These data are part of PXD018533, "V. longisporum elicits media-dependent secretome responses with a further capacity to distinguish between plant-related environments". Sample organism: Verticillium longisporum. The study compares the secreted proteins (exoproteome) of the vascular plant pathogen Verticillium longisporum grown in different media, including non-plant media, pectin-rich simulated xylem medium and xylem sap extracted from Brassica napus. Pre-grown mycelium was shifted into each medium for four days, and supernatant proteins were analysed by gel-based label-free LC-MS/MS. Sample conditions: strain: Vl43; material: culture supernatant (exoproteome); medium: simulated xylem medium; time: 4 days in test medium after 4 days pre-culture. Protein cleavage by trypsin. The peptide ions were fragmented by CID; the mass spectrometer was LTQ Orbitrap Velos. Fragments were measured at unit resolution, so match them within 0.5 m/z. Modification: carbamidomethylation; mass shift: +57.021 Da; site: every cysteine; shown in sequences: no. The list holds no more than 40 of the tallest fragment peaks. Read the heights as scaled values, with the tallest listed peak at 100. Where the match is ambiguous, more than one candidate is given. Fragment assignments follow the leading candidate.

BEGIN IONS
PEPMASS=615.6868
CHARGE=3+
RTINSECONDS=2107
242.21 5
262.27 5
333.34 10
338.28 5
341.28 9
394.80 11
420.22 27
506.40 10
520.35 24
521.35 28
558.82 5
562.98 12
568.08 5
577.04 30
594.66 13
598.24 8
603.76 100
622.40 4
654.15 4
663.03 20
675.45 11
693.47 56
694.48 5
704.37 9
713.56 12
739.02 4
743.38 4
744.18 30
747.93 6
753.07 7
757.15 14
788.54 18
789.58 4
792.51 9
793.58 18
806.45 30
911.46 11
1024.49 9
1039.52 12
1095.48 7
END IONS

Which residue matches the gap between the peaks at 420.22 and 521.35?
The gap equals 101.13 and corresponds to threonine (T), which has a residue mass of 101.05.

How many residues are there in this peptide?
The peptide has 18 residues.

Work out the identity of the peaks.
262.27 → y2 +SR
333.34 → y3 +A
420.22 → y4 +S
521.35 → y5 +T
622.40 → y6 +T
693.47 → y7 +A
806.45 → y8 +L
753.07 → y15++
242.21 → b2 +LK
341.28 → b3 +V
1039.52 → b10
577.04 → b11++ +L
663.03 → b13++ +AT
713.56 → b14++ +T
757.15 → b15++ +S
792.51 → b16++ +A
675.45 → y7-H2O
788.54 → y8-H2O
744.18 → y15-H2O++
793.58 → y16-H2O++
568.08 → b11-H2O++
654.15 → b13-H2O++
747.93 → b15-H2O++
520.35 → b10++ or b5-NH3
704.37 → y14++ or b14-H2O++
694.48 → y7 isotope
789.58 → y8-H2O isotope

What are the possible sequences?
LKVPVTTSNVLATTSASR - 0.99

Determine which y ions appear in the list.
y2, y3, y4, y5, y6, y7, y8 and y15.

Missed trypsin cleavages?
n = 1; after K2.

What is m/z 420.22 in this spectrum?
The m/z 420.22 peak is y4, meaning the last 4 residues (SASR), charge 1+.

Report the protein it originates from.
FAD-dependent oxidoreductase dbaF like protein (HYQ45_006853, A0A8I2ZQA1), residues 112 to 129; it is shared, with other genes numbering 1.